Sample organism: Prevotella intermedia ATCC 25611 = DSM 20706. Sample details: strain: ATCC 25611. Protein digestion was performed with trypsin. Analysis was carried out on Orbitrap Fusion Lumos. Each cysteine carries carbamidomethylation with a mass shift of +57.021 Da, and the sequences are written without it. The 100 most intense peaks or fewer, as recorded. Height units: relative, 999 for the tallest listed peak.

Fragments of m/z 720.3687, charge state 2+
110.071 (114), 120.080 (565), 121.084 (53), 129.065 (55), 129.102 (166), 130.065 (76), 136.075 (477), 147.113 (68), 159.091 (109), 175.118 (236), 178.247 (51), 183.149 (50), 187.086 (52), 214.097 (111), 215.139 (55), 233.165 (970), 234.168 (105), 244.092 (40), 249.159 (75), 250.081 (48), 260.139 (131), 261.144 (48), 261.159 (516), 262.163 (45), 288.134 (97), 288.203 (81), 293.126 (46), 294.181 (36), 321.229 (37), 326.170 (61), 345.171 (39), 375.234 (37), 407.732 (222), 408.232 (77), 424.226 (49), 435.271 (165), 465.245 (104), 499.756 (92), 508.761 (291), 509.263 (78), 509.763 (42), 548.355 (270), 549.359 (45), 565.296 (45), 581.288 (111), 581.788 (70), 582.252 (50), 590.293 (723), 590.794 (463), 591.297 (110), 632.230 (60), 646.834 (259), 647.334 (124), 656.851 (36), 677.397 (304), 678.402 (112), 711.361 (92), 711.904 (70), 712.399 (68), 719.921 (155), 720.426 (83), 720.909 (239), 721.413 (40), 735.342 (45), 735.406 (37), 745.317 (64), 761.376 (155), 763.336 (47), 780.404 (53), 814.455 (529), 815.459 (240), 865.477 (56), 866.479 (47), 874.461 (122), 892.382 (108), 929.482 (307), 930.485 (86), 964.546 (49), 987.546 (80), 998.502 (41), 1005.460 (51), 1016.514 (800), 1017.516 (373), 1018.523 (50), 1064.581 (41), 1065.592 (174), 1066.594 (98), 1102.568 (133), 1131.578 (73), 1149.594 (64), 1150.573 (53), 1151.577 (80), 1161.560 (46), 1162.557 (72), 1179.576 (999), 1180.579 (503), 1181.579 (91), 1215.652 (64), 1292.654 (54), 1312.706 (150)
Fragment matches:
175.118  y1 +R
288.203  y2 +L
435.271  y3 +F
548.355  y4 +I
677.397  y5 +E
814.455  y6 +H
407.732  y6++
929.482  y7 +D
465.245  y7++
1016.514  y8 +S
508.761  y8++
1179.576  y9 +Y
590.293  y9++
1292.654  y10 +L
646.834  y10++
261.159  b2 +FL
424.226  b3 +Y
763.336  b6 +SDH
892.382  b7 +E
1005.460  b8 +I
998.502  y8-H2O
499.756  y8-H2O++
1161.560  y9-H2O
1162.557  y9-NH3
581.288  y9-H2O++
233.165  a2
735.342  a6
711.361  p-H2O++
110.071  imm. H
120.080  imm. F
136.075  imm. Y
121.084  imm. F M+1
234.168  a2 M+1
262.163  b2 M+1
408.232  y6++ M+1
509.263  y8++ M+1
509.763  y8++ M+2
549.359  y4 M+1
581.788  y9-H2O++ M+1
590.794  y9++ M+1
591.297  y9++ M+2
647.334  y10++ M+1
678.402  y5 M+1
815.459  y6 M+1
930.485  y7 M+1
1017.516  y8 M+1
1018.523  y8 M+2
1180.579  y9 M+1
1181.579  y9 M+2
Proposed peptide: FLYSDHEIFLR (confident, 99%)
Modified residues: none; Observed mass: 1438.723 Da
Apparently also in the isolation window: KPIDLLAEADLSR, charge 2, m/z 720.91; its peaks: y3 375.234, y7 761.376, y8 874.461, y9 987.546, y10 1102.568, y11 1215.652, y12 1312.706